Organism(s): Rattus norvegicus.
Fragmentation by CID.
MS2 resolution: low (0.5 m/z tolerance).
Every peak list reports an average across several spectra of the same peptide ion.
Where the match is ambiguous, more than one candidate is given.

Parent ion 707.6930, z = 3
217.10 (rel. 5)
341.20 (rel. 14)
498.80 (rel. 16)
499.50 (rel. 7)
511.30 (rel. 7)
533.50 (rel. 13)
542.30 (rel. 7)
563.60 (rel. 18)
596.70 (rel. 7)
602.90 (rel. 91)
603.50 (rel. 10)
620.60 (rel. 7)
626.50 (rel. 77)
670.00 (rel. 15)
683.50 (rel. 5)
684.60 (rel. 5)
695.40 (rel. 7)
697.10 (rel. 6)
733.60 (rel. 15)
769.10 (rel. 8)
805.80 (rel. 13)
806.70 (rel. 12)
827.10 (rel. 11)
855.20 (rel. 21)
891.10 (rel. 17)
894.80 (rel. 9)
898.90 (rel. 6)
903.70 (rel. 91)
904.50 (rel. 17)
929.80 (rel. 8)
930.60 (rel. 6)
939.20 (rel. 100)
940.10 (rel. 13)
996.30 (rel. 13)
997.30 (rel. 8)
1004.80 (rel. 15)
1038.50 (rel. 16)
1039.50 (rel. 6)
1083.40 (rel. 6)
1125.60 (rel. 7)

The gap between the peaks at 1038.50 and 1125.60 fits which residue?
Peak-to-peak difference 87.10; matches serine (S), residue mass 87.03.

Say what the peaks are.
y3 341.20, y5 511.30, y7 683.50, y10^2 498.80, y11 1083.40, y11^2 542.30, y17^2 903.70, y18^2 939.20, y19^2 1004.80, y19^3 670.00, b9 1038.50, b10 1125.60, b10^2 563.60, b15^2 805.80, b17^2 891.10, y11-18^2 533.50, a2 217.10, y17^3 or b11-18^2 602.90, y6 or y18^3 626.50, y16^2 or b16^2 855.20, y10 or y19-17^2 996.30, b9+i 1039.50

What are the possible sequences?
{"IMAPPERDKSPSEGDVAPPK": "very strong, 99%"}

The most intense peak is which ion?
That peak, m/z 939.20, is y18^2: the last 18 residues (APPERDKSPSEGDVAPPK), charge 2+.

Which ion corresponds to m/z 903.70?
Ion: y17^2. m/z: 903.70. Corresponds to the last 17 residues (PPERDKSPSEGDVAPPK), charge 2+.

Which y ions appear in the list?
y3, y5, y7, y10, y11, y17, y18 and y19.